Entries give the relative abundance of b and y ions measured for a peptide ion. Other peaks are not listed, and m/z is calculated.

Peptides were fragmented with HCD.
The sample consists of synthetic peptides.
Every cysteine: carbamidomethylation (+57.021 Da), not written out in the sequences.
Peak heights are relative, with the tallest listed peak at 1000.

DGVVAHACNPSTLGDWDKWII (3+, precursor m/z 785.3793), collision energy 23
132.102  236 y1+
245.186  185 y2+
272.124  47 b3+
371.193  27 b4+
462.703  32 b9++
511.230  38 b10++
605.269  28 b12++
650.326  39 b7+
674.387  38 y5+
690.322  35 b14++
747.836  46 b15++
810.356  37 b8+
898.389  64 b17++
924.399  156 b9+
962.436  199 b18++
975.493  46 y7+
1032.515  118 y8+
1055.476  1000 b19++
1108.484  28 b11+
1112.018  232 b20++
1145.599  28 y9+
1209.532  53 b12+
1322.616  71 b13+

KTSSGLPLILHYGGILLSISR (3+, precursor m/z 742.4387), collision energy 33
159.095  199 b3++
175.119  342 y1+
230.150  71 b2+
262.151  42 y2+
317.182  50 b3+
449.274  42 b9++
462.267  49 y4+
574.320  354 b6+
575.351  200 y5+
608.346  397 y11++
655.877  36 b12++
664.888  120 y12++
688.435  189 y6+
721.430  48 y13++
769.440  46 b15++
784.456  260 b8+
801.519  58 y7+
826.498  678 y15++
858.541  171 y8+
897.540  313 b9+
915.562  1000 y9+
955.067  119 y18++
998.583  323 y19++
1010.624  408 b10+
1049.107  301 y20++
1078.625  845 y10+
1215.684  414 y11+
1328.769  249 y12+
1651.989  55 y15+

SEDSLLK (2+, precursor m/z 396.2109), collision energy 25
147.113  104 y1+
217.082  297 b2+
260.197  120 y2+
332.109  34 b3+
352.695  4 y6++
373.281  28 y3+
419.141  13 b4+
460.313  129 y4+
532.225  15 b5+
575.340  1000 y5+
645.309  2 b6+
704.383  180 y6+

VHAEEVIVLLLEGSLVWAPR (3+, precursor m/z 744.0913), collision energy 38
175.119  332 y1+
237.135  179 b2+
272.172  449 y2+
308.172  89 b3+
343.209  406 y3+
389.708  147 b7++
437.214  46 b4+
439.243  354 b8++
495.785  252 b9++
529.288  542 y4+
552.327  100 b10++
566.257  267 b5+
608.869  42 b11++
628.357  498 y5+
665.325  736 b6+
741.441  157 y6+
778.409  1000 b7+
828.473  250 y7+
877.478  952 b8+
885.494  810 y8+
990.562  513 b9+
1014.537  518 y9+
1103.646  138 b10+
1127.621  281 y10+
1240.705  87 y11+

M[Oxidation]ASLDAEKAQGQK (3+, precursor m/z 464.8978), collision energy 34
147.113  410 y1+
219.080  410 b2+
266.148  17 y5++
275.171  50 y2+
306.112  72 b3+
330.195  254 y6++
332.193  367 y3+
394.717  121 y7++
430.235  814 y8++
460.251  258 y4+
487.749  1000 y9++
531.289  884 y5+
534.223  33 b5+
544.291  375 y10++
587.807  659 y11++
623.325  317 y12++
659.383  417 y6+
788.426  203 y7+
859.463  187 y8+
974.490  325 y9+
1087.574  34 y10+

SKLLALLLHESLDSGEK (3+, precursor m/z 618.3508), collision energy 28
147.113  80 y1+
216.134  302 b2+
329.218  156 b3+
420.209  133 y4+
442.302  51 b4+
495.329  45 b9++
501.230  93 y9++
557.772  44 y10++
559.850  28 b10++
614.314  92 y11++
670.856  100 y12++
706.375  278 y13++
717.422  55 b13++
735.352  101 y7+
762.917  579 y14++
819.459  1000 y15++
864.395  85 y8+
1001.453  92 y9+
1114.537  61 y10+
1227.622  34 y11+

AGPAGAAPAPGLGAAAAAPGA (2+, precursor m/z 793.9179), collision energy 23
147.076  3 y2+
226.119  17 b3+
244.129  1000 y3+
297.156  11 b4+
315.166  116 y4+
354.177  6 b5+
386.203  10 y5+
425.214  32 b6+
457.241  8 y6+
496.251  88 b7+
528.278  3 y7+
593.304  5 b8+
656.336  6 y9+
664.341  65 b9+
818.416  3 b11+
923.495  38 y12+
931.500  17 b12+
988.521  7 b13+
994.532  3 y13+
1059.558  17 b14+
1091.584  35 y14+
1130.595  21 b15+
1162.621  9 y15+
1201.632  30 b16+
1272.670  66 b17+
1290.680  5 y17+
1343.707  448 b18+

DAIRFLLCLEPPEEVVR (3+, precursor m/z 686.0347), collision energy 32
175.119  57 y1+
187.071  20 b2+
274.187  12 y2+
300.155  27 b3+
358.708  20 b6++
364.701  151 y6++
373.256  27 y3+
413.227  734 y7++
415.250  27 b7++
456.257  28 b4+
495.266  75 b8++
502.298  54 y4+
551.807  11 b9++
603.325  31 b5+
631.341  48 y5+
664.855  5 b11++
716.409  127 b6+
728.394  257 y6+
825.446  1000 y7+
829.493  248 b7+
954.489  70 y8+
989.524  221 b8+
1067.573  38 y9+
1102.608  75 b9+
1227.604  9 y10+
1231.650  223 b10+

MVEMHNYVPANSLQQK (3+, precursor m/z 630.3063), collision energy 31
147.113  28 y1+
231.116  110 b2+
275.171  34 y2+
360.159  28 b3+
371.654  62 b6++
403.230  63 y3+
443.243  414 y8++
453.186  79 b7++
492.777  5 y9++
516.314  51 y4+
603.346  82 y5+
628.258  53 b5+
631.330  16 y11++
699.860  18 y12++
717.389  214 y6+
742.301  177 b6+
788.426  173 y7+
829.901  21 y14++
879.436  21 y15++
885.479  1000 y8+
905.364  468 b7+
984.547  20 y9+
1004.433  172 b8+
1147.611  7 y10+
1261.654  8 y11+

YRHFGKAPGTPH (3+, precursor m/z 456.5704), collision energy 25
156.077  187 y1+
253.130  229 y2+
254.629  510 y5++
290.148  124 y6++
320.172  41 b2+
331.164  25 b5++
354.195  24 y7++
382.706  18 y8++
395.211  466 b6++
411.199  44 y4+
430.730  812 b7++
456.240  374 y9++
457.231  1000 b3+
479.256  43 b8++
507.767  20 b9++
508.251  625 y5+
524.770  25 y10++
558.291  181 b10++
579.289  167 y6+
604.299  76 b4+
606.817  144 b11++
661.320  115 b5+
764.405  19 y8+
789.415  131 b6+
860.453  159 b7+